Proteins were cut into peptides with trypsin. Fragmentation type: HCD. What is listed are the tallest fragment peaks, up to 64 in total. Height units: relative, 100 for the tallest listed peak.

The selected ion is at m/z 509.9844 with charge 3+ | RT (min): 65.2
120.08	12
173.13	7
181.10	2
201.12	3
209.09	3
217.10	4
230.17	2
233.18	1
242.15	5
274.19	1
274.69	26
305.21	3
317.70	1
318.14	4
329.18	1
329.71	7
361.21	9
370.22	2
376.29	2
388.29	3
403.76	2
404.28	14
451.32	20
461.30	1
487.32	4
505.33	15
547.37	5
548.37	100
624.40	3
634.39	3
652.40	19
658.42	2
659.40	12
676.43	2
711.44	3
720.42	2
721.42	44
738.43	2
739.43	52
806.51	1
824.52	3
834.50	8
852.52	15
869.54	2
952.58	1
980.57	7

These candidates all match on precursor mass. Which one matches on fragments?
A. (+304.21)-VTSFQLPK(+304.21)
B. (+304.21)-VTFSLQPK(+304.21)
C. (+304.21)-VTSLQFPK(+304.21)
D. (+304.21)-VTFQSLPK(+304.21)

B = (+304.21)-VTFSLQPK(+304.21). Looking at matched b and y ions, we get 7 for A, 10 for B, 6 for C and 7 for D.

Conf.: confident, 99%
Explained peaks: 451.32 -> y1 +K(+304.21), 548.37 -> y2 +P, 274.69 -> y2++, 676.43 -> y3 +Q, 404.28 -> b1 +(+304.21)-V, 505.33 -> b2 +T, 652.40 -> b3 +F, 739.43 -> b4 +S, 852.52 -> b5 +L, 980.57 -> b6 +Q, 658.42 -> y3-H2O, 659.40 -> y3-NH3, 487.32 -> b2-H2O, 634.39 -> b3-H2O, 721.42 -> b4-H2O, 834.50 -> b5-H2O, 376.29 -> a1, 624.40 -> a3, 711.44 -> a4, 824.52 -> a5, 952.58 -> a6, 173.13 -> internal SL-CO, 201.12 -> internal SL, 242.15 -> internal LQ, 329.18 -> internal SLQ, 120.08 -> F immonium, 305.21 -> cleaved tag